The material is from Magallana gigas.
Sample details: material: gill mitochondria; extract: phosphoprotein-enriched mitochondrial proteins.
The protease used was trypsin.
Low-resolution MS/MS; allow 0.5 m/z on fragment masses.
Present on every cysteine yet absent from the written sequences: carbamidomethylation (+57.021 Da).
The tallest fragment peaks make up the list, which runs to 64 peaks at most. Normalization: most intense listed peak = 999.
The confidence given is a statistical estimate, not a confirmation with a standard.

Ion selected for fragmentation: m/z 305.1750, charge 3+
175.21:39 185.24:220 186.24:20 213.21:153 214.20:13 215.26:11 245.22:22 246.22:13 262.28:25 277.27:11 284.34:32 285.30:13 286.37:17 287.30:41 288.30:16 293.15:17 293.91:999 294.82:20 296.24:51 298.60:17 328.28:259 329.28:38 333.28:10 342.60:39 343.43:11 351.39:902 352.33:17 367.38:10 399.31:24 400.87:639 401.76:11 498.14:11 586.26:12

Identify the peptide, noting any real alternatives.
LVDPADKR
ID confidence: 99%
Runners-up: -

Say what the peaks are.
175.21 -> y1 +R, 245.22 -> y4++ +ADK, 293.91 -> y5++ +P, 351.39 -> y6++ +D, 400.87 -> y7++ +V, 328.28 -> b3 +LVD, 185.24 -> a2, 213.21 -> b2 or b4++

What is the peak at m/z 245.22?
Ion: y4++. m/z: 245.22. Corresponds to the last 4 residues (ADKR), charge 2+.